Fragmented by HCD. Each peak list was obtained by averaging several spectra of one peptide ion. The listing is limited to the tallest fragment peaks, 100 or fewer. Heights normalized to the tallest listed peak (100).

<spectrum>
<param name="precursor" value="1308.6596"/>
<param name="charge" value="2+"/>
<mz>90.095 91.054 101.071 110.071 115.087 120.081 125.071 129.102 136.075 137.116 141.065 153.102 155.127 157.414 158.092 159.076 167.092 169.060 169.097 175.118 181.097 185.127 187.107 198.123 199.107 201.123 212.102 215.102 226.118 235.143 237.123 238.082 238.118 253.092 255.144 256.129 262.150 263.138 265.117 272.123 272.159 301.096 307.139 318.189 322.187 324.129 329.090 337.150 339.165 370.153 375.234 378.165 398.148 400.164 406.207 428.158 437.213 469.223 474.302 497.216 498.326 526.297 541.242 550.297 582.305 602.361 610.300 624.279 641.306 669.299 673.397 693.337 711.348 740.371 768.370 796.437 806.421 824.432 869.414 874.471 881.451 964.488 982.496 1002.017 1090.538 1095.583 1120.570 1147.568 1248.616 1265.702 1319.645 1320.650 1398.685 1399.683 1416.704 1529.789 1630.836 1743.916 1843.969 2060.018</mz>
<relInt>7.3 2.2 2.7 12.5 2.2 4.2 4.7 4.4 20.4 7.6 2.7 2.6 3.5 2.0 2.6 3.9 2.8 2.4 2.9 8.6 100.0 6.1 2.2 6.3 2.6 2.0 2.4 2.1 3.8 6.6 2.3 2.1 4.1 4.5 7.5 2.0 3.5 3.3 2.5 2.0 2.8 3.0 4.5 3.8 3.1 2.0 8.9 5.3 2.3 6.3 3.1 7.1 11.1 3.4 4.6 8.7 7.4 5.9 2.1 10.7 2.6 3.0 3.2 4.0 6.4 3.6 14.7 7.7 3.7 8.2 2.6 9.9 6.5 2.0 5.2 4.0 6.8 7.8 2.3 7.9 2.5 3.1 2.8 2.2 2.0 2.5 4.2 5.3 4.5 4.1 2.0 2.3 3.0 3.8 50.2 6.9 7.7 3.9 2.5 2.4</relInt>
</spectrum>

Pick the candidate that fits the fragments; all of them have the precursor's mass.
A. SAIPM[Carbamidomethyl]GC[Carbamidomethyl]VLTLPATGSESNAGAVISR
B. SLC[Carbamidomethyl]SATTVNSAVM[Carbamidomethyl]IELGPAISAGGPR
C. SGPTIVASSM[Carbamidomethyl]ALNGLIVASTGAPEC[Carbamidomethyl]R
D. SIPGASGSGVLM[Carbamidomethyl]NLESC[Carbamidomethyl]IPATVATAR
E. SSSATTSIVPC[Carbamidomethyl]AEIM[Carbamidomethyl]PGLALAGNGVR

The answer is SAIPM[Carbamidomethyl]GC[Carbamidomethyl]VLTLPATGSESNAGAVISR, option A. b and y ions matched: 18 for A, 2 for B, 1 for C, 2 for D and 1 for E.

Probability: 99%
What each peak is: 141.065 (b2-H2O), 158.092 (y1-NH3), 159.076 (b2), 175.118 (y1), 262.150 (y2), 272.159 (b3), 375.234 (y3), 474.302 (y4), 602.361 (y6), 673.397 (y7), 874.471 (y9), 1002.017 (y20^2), 1090.538 (y11), 1147.568 (y12), 1248.616 (y13), 1319.645 (y14), 1320.650 (y14 13C), 1398.685 (y15-H2O), 1399.683 (y15-NH3), 1416.704 (y15), 1529.789 (y16), 1630.836 (y17), 1743.916 (y18)